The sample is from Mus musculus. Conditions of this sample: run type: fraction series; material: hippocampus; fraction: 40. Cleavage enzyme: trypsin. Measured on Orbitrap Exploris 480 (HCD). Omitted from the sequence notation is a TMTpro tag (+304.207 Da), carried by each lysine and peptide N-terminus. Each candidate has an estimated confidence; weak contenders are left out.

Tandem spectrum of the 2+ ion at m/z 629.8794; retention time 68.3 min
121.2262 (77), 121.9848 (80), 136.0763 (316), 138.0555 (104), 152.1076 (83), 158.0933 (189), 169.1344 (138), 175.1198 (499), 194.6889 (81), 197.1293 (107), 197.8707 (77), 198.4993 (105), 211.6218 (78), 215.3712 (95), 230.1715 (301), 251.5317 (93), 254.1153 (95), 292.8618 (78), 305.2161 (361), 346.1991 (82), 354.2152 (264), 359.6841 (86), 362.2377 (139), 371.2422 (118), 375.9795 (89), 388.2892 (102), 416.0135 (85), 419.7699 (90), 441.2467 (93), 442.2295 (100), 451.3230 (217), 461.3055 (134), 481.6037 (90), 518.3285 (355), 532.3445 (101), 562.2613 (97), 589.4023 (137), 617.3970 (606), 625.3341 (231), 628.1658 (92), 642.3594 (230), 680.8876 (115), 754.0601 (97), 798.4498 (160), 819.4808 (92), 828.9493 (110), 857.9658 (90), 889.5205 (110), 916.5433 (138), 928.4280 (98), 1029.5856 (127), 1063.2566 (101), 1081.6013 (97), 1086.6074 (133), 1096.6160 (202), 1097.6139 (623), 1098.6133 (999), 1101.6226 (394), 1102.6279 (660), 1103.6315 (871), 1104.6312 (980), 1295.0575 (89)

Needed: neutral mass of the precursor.
Applying (m/z − 1.00728) × 2 yields 1257.744 Da.

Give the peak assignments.
175.1198 = y1 +R, 371.2422 = y3 +PV, 642.3594 = y6 +PSS, 798.4498 = y8 +GV, 362.2377 = b1 +G, 461.3055 = b2 +V, 518.3285 = b3 +G, 617.3970 = b4 +V, 158.0933 = y1-17, 354.2152 = y3-17, 441.2467 = y4-17, 625.3341 = y6-17, 589.4023 = a4, 305.2161 = tag ion

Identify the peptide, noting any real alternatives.
GVGVPSSPVR
Confidence in the match: 98%

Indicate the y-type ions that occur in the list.
y1, y3, y6 and y8.

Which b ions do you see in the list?
b1, b2, b3 and b4.